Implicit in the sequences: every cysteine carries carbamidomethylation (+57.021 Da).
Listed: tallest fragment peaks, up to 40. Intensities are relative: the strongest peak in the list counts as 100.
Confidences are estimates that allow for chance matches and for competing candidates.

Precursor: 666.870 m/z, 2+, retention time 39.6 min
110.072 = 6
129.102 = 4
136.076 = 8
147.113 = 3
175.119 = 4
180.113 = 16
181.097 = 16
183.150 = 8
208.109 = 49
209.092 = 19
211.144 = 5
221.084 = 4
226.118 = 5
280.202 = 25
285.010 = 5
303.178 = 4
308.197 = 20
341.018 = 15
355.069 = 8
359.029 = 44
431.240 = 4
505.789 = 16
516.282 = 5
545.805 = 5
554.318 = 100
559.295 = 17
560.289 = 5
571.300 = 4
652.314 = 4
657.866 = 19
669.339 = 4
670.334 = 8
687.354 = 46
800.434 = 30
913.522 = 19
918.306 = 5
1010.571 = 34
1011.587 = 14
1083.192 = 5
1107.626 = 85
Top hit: QPPPLLQQQQR
How sure: 99%
Modified residues: none
Source protein: CUGBP Elav-like family member 5 (CELF5, Q8N6W0)
Species: Homo sapiens
Residues the ladder does not order: Q1-P2
What each peak is: 175.119: y1+ | 183.150: PL-CO internal | 208.109: b2-H2O+ | 209.092: b2-NH3+ | 211.144: PL internal | 226.118: b2+ | 303.178: y2+ | 308.197: PPL internal | 431.240: y3+ | 505.789: y8++ | 516.282: b5-NH3+ | 545.805: y9-NH3++ | 554.318: y9++ | 559.295: y4+ | 657.866: precursor-H2O++ | 670.334: y5-NH3+ | 687.354: y5+ | 800.434: y6+ | 913.522: y7+ | 1010.571: y8+ | 1107.626: y9+

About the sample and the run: Species sampled: Homo sapiens. How were the ions fragmented? By HCD.